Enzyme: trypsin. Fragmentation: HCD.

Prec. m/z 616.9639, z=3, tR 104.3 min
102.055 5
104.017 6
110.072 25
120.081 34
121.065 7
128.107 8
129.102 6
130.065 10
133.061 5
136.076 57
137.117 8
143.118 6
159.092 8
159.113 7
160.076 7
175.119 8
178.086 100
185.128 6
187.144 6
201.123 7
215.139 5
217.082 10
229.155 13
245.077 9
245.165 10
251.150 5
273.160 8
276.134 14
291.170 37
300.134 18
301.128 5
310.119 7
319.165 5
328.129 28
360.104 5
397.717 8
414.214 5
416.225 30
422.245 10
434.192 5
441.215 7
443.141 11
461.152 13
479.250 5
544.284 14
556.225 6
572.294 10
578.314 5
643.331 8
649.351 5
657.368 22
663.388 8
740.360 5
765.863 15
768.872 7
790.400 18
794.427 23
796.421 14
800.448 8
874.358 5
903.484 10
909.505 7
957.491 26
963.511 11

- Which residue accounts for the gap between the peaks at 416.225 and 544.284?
  The step is 128.059; glutamine (Q) has residue mass 128.059 and matches it.

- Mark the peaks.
  y1 at 175.119 | y4 at 416.225 | y5 at 544.284 | y6 at 657.368 | y7 at 794.427 | y7++ at 397.717 | y8 at 957.491 | y8++ at 479.250 | b2 at 319.165 | b3 at 434.192 | b12++ at 765.863 | a1 at 178.086 | a2 at 291.170 | int. TI-CO at 187.144 | int. TI at 215.139 | int. DT at 217.082 | int. DE at 245.077 | int. HL at 251.150 | int. YH at 301.128 | int. DED at 360.104 | int. IYH at 414.214 | int. DEDT at 461.152 | imm. E at 102.055 | imm. H at 110.072 | imm. Y at 136.076

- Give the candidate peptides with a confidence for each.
  (+42.01)-YLDEDTIYHLQPSGR
How sure: 99%